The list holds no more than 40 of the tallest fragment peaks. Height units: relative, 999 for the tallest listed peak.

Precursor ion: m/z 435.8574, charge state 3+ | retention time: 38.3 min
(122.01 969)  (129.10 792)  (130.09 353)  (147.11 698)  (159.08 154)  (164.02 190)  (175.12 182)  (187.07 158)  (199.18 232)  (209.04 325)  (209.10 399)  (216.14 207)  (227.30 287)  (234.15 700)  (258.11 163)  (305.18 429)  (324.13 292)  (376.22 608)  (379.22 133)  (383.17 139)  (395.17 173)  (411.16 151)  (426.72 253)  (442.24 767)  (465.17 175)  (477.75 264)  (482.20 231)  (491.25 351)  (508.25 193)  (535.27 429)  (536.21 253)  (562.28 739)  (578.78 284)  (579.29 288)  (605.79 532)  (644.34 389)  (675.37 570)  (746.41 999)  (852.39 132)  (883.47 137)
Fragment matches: 147.11: y1 +K; 234.15: y2 +S; 305.18: y3 +A; 376.22: y4 +A; 491.25: y5 +D; 562.28: y6 +A; 675.37: y7 +I; 746.41: y8 +A; 883.47: y9 +H; 442.24: y9^2; 477.75: y10^2 +A; 535.27: y11^2 +D; 578.78: y12^2 +S; 129.10: y1-H2O; 130.09: y1-NH3; 216.14: y2-H2O; 122.01: a1; 209.04: a2; 159.08: AS internal; 187.07: DA internal; 209.10: AH internal; 258.11: ADA internal; 324.13: DAH internal; 395.17: DAHA internal; 411.16: SDAH internal; 579.29: y12^2 13C
ID: C(+45.99)SDAHAIADAASK [0.99]
PTMs: methylthio (MMTS) blocking on C1; Chemical formula: C51H84N16O20S2; Calculated mass: 1304.5489 Da; Precursor mass error: +1.1 ppm; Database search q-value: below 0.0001; Neutral mass: 1304.550 Da

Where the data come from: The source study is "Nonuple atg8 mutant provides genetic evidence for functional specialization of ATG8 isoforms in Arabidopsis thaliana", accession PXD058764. Biological source: Arabidopsis thaliana. The digest was prepared with trypsin. The measurements used Orbitrap Exploris 480 as the mass spectrometer and HCD for fragmentation.